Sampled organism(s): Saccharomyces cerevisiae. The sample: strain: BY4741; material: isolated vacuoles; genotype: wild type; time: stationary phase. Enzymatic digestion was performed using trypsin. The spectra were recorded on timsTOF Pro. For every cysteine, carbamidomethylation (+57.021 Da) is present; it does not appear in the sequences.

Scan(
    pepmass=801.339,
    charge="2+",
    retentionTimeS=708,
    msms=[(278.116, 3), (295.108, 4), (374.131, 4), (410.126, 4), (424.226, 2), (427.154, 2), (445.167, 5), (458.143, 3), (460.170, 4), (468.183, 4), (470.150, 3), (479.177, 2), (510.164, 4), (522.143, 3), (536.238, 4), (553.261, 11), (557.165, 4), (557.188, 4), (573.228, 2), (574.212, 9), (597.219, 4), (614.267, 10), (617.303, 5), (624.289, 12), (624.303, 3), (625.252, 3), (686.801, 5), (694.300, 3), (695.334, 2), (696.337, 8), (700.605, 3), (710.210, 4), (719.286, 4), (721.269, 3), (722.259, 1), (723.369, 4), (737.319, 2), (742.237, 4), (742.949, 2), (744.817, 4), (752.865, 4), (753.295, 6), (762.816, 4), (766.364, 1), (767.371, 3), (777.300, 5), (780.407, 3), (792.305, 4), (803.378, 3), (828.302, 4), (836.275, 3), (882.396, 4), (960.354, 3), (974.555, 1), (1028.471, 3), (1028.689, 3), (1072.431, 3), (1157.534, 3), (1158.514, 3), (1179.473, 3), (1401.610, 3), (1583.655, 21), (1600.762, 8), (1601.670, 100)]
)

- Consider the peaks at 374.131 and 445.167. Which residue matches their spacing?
  Observed difference: 71.036. Matching residue: alanine (A). Residue mass: 71.037.

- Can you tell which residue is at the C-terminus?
  K, lysine.

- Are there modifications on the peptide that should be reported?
  Nope.

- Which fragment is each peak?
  {"1601.67": "p", "553.26": "y4", "574.21": "b6", "445.17": "b5", "374.13": "b4", "536.24": "y4-NH3", "557.19": "b6-NH3", "1157.53": "y10", "624.30": "y5", "960.35": "b10-H2O", "721.27": "b7", "1028.47": "y9", "695.33": "y6", "424.23": "y3", "427.15": "b5-H2O", "766.36": "y7"}

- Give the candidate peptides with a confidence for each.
  NSGDAEFDAAAEYNK, 0.99

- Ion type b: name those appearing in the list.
  b4, b5, b6 and b7.